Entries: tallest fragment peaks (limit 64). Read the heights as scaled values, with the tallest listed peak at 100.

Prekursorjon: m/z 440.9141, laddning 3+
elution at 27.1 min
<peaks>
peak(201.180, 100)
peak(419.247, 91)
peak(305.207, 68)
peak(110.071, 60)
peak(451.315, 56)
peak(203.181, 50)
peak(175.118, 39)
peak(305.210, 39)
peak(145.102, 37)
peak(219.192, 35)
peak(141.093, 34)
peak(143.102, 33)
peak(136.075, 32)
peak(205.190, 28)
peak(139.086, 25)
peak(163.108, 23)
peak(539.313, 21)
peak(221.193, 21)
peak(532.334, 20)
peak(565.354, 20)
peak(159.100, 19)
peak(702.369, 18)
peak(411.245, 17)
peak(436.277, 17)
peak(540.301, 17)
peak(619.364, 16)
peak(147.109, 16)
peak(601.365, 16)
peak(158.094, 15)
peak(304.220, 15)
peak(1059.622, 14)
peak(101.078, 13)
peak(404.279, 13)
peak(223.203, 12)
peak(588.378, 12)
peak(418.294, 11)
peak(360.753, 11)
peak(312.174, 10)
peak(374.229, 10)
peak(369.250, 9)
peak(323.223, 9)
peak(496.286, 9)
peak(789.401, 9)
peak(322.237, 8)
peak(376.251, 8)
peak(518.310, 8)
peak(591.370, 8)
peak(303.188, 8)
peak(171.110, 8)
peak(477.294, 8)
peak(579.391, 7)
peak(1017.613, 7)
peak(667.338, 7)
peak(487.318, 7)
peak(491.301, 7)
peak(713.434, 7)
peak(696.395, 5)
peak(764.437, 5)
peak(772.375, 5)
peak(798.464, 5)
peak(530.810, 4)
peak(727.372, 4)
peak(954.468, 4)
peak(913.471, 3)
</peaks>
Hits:
- [iTRAQ8plex]-NLSYQVHR - secure, 99%
Formula: C51[13C]7H93N18[15N]O16
Calculated mass: 1319.7253 Da
Precursor mass error: -3.6 ppm
Cleavages seen: 7 of 7
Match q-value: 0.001
Observed mass: 1319.720 Da
Residues whose order the peaks leave open: none
What each peak is:
175.118 → y1 +R
312.174 → y2 +H
411.245 → y3 +V
539.313 → y4 +Q
702.369 → y5 +Y
789.401 → y6 +S
419.247 → b1 +[iTRAQ8plex]-N
532.334 → b2 +L
619.364 → b3 +S
158.094 → y1-NH3
772.375 → y6-NH3
601.365 → b3-H2O
764.437 → b4-H2O
591.370 → a3
110.071 → imm(H)
136.075 → imm(Y)
305.210 → tag ion

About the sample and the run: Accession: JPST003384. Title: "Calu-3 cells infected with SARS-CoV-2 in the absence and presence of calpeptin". Material from Homo sapiens was analysed. Cell lysate proteins digested and fractionated (apparently cation exchange, CEX fractions); 85 min LC gradient on a TripleTOF 5600. Recorded for this sample: strain: Calu-3; material: cells. The digestion used trypsin. Which instrument? TripleTOF 5600.